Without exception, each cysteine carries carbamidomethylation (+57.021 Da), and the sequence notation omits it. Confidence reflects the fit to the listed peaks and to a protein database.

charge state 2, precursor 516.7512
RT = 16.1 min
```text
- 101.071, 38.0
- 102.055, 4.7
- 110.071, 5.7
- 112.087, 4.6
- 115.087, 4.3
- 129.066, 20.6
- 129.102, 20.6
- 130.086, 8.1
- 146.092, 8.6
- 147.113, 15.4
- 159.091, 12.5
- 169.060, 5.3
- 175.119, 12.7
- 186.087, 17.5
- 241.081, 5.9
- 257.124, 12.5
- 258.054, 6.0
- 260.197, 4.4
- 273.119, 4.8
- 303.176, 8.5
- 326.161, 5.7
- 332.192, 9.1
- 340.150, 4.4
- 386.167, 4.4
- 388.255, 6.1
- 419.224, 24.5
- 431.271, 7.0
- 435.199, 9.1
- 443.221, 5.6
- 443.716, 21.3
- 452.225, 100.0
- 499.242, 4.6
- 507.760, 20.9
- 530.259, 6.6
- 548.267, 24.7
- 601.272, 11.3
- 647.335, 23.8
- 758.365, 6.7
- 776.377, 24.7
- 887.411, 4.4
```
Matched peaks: 147.11 is y1 +K; 332.19 is y3 +GQ; 419.22 is y4 +S; 548.27 is y5 +E; 647.34 is y6 +V; 776.38 is y7 +E; 129.07 is b2 +AG; 257.12 is b3 +Q; 386.17 is b4 +E; 129.10 is y1-H2O; 130.09 is y1-NH3; 530.26 is y5-H2O; 758.37 is y7-H2O; 887.41 is y8-NH3; 443.72 is y8-H2O++; 101.07 is a2; 186.09 is internal-GQ; 273.12 is internal-SGQ; 102.06 is imm(E)
Assignment: AGQEVESGQK (very high, 99%)
Modified residues: none; Molecular formula: C41H69N13O18; Mass error: -0.5 ppm; Explained intensity: 54%; Precursor neutral mass: 1031.488 Da; Stretches of unproven order: A1-G2, G8-Q9

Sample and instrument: Species: Homo sapiens. Recorded for this sample: material: cell line; strain: PEO4. Digestion enzyme: trypsin. For these spectra the fragmentation method was HCD.